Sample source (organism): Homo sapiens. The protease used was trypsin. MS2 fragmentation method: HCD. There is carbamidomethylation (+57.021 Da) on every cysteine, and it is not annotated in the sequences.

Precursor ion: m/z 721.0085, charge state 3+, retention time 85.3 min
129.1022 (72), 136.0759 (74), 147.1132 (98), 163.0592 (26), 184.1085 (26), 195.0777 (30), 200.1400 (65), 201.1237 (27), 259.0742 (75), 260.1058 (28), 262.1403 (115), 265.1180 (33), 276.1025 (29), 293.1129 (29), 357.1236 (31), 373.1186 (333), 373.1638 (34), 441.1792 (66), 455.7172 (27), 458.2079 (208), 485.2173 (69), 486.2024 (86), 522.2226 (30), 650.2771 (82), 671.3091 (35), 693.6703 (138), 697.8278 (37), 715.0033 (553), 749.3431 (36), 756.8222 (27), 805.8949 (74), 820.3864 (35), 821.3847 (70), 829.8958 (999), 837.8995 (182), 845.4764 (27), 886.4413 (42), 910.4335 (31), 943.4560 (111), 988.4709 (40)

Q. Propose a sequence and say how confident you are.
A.
- QM[+15.9949]NIPGGDRSTPAAVGAMEDK | high, 99%

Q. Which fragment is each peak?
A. 129.1022 is y1-H2O; 147.1132 is y1; 259.0742 is b2-NH3; 260.1058 is internal GAM; 262.1403 is y2; 276.1025 is b2; 373.1186 is b3-NH3; 485.2173 is b4-H2O; 486.2024 is b4-NH3; 522.2226 is y4; 650.2771 is y6; 671.3091 is b13++; 697.8278 is b14-H2O++; 715.0033 is p-H2O+++; 749.3431 is y7; 820.3864 is y8; 821.3847 is y17-NH3++; 829.8958 is y17++; 886.4413 is y18++; 943.4560 is y19++; 988.4709 is y10

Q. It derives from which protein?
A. Testin (TES, Q9UGI8), residues 205 to 225.

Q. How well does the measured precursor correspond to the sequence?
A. The theoretical m/z is 721.0053, which gives an error of +4.5 ppm.

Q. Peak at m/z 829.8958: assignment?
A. The ion y17++ gives the peak at m/z 829.8958; it corresponds to the last 17 residues (PGGDRSTPAAVGAMEDK), charge 2+.